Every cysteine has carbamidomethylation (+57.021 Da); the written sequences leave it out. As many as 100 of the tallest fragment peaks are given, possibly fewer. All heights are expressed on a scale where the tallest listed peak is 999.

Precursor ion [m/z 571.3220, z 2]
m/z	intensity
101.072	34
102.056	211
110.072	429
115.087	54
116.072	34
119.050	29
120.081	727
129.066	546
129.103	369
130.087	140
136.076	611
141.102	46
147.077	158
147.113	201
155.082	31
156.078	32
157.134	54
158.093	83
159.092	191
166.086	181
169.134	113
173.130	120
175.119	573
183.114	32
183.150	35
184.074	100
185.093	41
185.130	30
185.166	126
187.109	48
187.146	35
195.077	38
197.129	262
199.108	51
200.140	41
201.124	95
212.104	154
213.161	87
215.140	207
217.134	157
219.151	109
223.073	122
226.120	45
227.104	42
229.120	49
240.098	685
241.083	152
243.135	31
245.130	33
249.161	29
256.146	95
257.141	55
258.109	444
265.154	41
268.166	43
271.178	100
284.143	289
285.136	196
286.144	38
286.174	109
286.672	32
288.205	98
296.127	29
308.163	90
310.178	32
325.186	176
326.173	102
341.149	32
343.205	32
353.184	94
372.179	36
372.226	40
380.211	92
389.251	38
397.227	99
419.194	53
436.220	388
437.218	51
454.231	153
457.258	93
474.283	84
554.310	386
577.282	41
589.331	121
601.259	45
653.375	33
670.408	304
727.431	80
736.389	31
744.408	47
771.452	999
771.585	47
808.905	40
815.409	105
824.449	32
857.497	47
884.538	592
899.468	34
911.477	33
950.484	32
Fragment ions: 175.12 is y(1) +R | 288.21 is y(2) +I | 474.28 is y(3) +W | 286.17 is y(4)(2+) +P | 670.41 is y(5) +V | 771.45 is y(6) +T | 884.54 is y(7) +I | 258.11 is b(2) +EQ | 158.09 is y(1)-NH3 | 271.18 is y(2)-NH3 | 457.26 is y(3)-NH3 | 554.31 is y(4)-NH3 | 653.38 is y(5)-NH3 | 240.10 is b(2)-H2O | 241.08 is b(2)-NH3 | 353.18 is b(3)-H2O | 454.23 is b(4)-H2O | 102.06 is a(1) | 397.23 is internal-PWI | 101.07 is Q immonium | 159.09 is W immonium
Candidate: EQITVPWIR
Certainty: 0.99
Modified residues: none
Share of listed intensity explained: 39%
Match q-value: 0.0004
Taxon: Neurospora crassa
Stretches of unproven order: E1-Q2

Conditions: Sampled organism(s): Neurospora crassa. Experimental condition: strain: FGSC 2489; genotype: wild type; medium: Vogel's salts, pre-grown on 2% sucrose; treatment: D-xylose; dose: 2 mM; time: 2 minute. The sample was digested using trypsin. Source instrument: Q Exactive.